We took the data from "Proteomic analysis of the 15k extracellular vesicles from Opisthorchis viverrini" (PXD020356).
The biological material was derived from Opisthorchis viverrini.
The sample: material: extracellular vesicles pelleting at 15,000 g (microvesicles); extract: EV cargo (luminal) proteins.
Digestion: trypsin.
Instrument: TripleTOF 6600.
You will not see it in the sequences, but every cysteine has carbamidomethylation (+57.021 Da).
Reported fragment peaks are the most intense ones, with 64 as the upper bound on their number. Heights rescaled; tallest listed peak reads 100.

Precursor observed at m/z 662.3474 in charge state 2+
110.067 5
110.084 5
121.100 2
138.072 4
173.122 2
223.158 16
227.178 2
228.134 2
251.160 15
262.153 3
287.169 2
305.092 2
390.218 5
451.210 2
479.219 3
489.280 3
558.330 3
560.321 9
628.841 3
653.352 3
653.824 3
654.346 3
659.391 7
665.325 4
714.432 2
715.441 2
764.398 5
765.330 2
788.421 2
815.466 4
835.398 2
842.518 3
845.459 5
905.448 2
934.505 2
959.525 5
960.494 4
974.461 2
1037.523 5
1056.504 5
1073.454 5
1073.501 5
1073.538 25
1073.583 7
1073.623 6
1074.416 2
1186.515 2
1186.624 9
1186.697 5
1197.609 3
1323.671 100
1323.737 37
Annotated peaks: {"390.218": "y3", "489.280": "y4", "560.321": "y5", "659.391": "y6", "845.459": "y7", "959.525": "y8", "1073.538": "y9", "1186.624": "y10", "665.325": "b5", "764.398": "b6", "934.505": "b8", "1056.504": "y9-NH3", "223.158": "a2", "653.352": "precursor-H2O^2", "653.824": "precursor-NH3^2"}
Candidates, best first:
1. HINNWVAVNTR | 0.99
Mods: none | Molecular formula: C58H90N20O16 | Calculated monoisotopic mass: 1322.6844 Da | Precursor mass error: -3.1 ppm | Intensity explained: 29% | Backbone bonds with an ion: 8 of 10 | Source protein: Serpin domain-containing protein (T265_11935, A0A074YX56) | Location: 139-149 | Species: Opisthorchis viverrini | Neutral mass: 1322.680 Da